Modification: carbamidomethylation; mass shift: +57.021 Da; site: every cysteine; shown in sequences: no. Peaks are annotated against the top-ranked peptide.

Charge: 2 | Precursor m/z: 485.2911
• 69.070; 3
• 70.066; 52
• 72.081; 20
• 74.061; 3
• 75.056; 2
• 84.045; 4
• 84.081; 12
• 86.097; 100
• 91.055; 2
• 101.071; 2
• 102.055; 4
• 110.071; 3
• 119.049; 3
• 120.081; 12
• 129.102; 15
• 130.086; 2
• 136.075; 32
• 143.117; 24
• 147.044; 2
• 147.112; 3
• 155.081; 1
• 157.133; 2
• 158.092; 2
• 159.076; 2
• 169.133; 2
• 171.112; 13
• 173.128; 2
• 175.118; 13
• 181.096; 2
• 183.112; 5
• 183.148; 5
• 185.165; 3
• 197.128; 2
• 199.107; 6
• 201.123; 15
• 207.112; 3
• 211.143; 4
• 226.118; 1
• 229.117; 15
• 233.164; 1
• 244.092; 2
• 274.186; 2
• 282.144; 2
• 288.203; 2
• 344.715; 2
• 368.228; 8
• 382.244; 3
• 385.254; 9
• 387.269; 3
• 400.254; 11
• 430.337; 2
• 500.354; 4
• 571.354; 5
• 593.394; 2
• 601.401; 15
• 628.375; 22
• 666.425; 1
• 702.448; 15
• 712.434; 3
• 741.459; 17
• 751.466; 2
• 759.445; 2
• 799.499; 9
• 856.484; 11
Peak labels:
m/z 175.118: y(1) +R
m/z 288.203: y(2) +I
m/z 385.254: y(3) +P
m/z 571.354: y(5) +SV
m/z 628.375: y(6) +G
m/z 741.459: y(7) +L
m/z 856.484: y(8) +D
m/z 229.117: b(2) +ID
m/z 158.092: y(1)-NH3
m/z 368.228: y(3)-NH3
m/z 201.123: a(2)
m/z 169.133: int VP-CO
m/z 183.148: int PI-CO
m/z 197.128: int VP
m/z 211.143: int PI
m/z 70.066: imm. P
m/z 72.081: imm. V
m/z 86.097: imm. L/I
Likeliest peptide: IDLGSVPIR
Chance of being right: 99%
Also possible: none in contention
Formula: C43H76N12O13
Monoisotopic mass: 968.5655 Da
Precursor mass error: +2.2 ppm
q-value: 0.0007
Protein's organism: Phaeodactylum tricornutum
Neutral mass: 968.568 Da
Order not shown by the fragments: S5-V6
Likely interfering peptide: GIPTTLLVR, charge 2, m/z 485.31; its peaks: b(2) 171.112, y(2) 274.186, y(3) 387.269, y(4) 500.354, y(5) 601.401, y(6) 702.448, y(7) 799.499

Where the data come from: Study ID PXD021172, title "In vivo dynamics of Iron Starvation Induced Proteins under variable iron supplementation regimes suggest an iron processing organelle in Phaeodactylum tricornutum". The specimen is from Phaeodactylum tricornutum. The digestion used trypsin. Mass spectrometer used: Q Exactive Plus.